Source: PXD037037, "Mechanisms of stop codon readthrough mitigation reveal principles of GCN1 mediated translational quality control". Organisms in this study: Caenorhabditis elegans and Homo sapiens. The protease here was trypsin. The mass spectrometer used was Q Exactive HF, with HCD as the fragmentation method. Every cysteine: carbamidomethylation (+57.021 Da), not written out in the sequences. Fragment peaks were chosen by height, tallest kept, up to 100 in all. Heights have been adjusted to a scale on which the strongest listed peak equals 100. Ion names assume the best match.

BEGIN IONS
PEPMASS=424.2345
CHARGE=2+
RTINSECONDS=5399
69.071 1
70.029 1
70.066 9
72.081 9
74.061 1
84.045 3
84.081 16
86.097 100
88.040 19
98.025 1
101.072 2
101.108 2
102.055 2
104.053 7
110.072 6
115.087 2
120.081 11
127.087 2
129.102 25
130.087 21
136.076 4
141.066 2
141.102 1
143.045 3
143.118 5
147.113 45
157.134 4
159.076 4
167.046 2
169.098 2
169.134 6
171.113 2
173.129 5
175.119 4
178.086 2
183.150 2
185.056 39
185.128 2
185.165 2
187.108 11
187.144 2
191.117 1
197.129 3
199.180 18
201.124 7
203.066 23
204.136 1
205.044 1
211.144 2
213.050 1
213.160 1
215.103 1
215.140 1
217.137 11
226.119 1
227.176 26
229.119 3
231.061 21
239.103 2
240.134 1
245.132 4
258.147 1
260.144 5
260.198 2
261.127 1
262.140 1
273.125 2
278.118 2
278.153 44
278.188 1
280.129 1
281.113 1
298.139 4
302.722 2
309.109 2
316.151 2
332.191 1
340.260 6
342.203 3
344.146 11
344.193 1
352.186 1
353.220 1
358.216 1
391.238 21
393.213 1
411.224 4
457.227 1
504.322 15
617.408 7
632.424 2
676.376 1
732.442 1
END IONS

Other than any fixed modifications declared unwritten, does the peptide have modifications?
No, none.

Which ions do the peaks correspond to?
y1 147.113; y2 278.153; y3 391.238; y4 504.322; y5 617.408; b2 231.061; b3 344.146; b4 457.227; y1-H2O 129.102; y1-NH3 130.087; y2-H2O 260.144; y2-NH3 261.127; b2-H2O 213.050; a1 88.040; a2 203.066; a3 316.151; int LI-CO 199.180; int DL-CO 201.124; int IM-CO 217.137; int LI 227.176; int DL 229.119; int IM 245.132; int LII 340.260; int DLI 342.203; int IIM 358.216; K-NH3 immonium 84.081; L/I immonium 86.097; K immonium 101.108; M immonium 104.053

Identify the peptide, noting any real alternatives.
1) DDLIIMK (0.99)

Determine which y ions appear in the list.
y1, y2, y3, y4 and y5.

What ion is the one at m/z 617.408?
The peak at m/z 617.408 is the ion y5, which here means the last 5 residues (LIIMK), charge 1+.

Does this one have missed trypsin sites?
None were missed.

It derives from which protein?
Aminomethyltransferase (gcst-1, Q22968, Caenorhabditis elegans), residues 121 to 127.